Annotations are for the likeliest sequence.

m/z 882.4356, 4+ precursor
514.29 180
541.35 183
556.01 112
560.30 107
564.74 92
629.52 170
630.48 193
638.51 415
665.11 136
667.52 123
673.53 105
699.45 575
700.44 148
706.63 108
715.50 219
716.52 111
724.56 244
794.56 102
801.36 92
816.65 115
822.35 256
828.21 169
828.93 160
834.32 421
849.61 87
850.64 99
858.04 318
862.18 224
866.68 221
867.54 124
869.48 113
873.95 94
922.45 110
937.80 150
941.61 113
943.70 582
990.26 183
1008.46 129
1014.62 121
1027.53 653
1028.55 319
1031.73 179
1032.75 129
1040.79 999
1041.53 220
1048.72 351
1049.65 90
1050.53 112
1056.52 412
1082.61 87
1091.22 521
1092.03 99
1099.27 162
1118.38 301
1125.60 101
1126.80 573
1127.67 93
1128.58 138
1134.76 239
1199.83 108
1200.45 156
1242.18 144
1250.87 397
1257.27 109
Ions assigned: y4 560.30; y5 +L 673.53; y6 +Q 801.36; y8 +PE 1027.53; y10++ +MT 630.48; y16++ 941.61; y18++ +PT 1040.79; y20++ +AT 1126.80; y22++ +NM(+15.99) 1257.27; y25+++ +PAM(+15.99) 943.70; b3 +(+229.16)-TPI 541.35; b5 +GT 699.45; b8 +PAM(+15.99) 1014.62; b20++ 1134.76; b22++ +MT 1250.87; y19++ or b19++ 1091.22; y9 or b9 1128.58; y21++ or b21++ 1200.45; b5 isotope 700.44; y8 isotope 1028.55
Possible identities:
1. (+229.16)-TPIGTPAM(+15.99)NM(+15.99)ATPTPGHIMSMTPEQLQAWR (prob. 80%)
2. (+229.16)-TPIGTPAM(+15.99)NMATPTPGHIMSM(+15.99)TPEQLQAWR (prob. 5%)
3. (+229.16)-TPIGTPAM(+15.99)NMATPTPGHIM(+15.99)SMTPEQLQAWR (prob. 5%)

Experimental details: The analysed material came from Homo sapiens. enzyme=trypsin. Acquisition details: instrument Orbitrap Fusion Lumos, fragmentation CID. Expect fragment mass errors of up to 0.5 m/z.